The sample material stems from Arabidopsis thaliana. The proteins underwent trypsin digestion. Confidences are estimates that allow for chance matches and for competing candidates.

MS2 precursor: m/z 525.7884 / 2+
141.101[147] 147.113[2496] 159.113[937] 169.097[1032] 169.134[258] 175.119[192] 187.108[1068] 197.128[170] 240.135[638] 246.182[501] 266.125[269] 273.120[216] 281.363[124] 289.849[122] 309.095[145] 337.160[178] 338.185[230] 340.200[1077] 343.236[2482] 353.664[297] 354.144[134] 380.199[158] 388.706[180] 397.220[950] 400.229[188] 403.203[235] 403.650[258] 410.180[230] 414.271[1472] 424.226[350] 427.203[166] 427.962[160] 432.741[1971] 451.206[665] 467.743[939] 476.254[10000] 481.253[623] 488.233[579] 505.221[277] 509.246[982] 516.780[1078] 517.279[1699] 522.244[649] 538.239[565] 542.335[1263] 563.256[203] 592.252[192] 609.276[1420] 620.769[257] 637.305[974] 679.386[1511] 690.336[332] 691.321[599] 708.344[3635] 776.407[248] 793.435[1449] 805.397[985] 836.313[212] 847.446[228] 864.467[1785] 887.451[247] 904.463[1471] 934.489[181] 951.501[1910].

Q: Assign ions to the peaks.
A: 147.11 = y1, 246.18 = y2, 343.24 = y3, 414.27 = y4, 542.34 = y5, 679.39 = y6, 340.20 = y6 2+, 793.44 = y7, 397.22 = y7 2+, 864.47 = y8, 432.74 = y8 2+, 951.50 = y9, 476.25 = y9 2+, 187.11 = b2, 509.25 = b5, 637.31 = b6, 708.34 = b7, 805.40 = b8, 403.20 = b8 2+, 904.46 = b9, 776.41 = y7-NH3, 388.71 = y7-NH3 2+, 847.45 = y8-NH3, 424.23 = y8-NH3 2+, 467.74 = y9-NH3 2+, 169.10 = b2-H2O, 240.14 = b3-H2O, 690.34 = b7-H2O, 691.32 = b7-NH3, 159.11 = a2, 481.25 = a5, 516.78 = prec-H2O 2+, 517.28 = prec-NH3 2+, 169.13 = internal PV-CO, 197.13 = internal PV, 266.13 = internal HQ, 273.12 = internal SAN, 337.16 = internal HQA, 410.18 = internal SANH, 451.21 = internal ANHQ

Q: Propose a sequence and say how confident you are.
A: VSANHQAPVK - 99%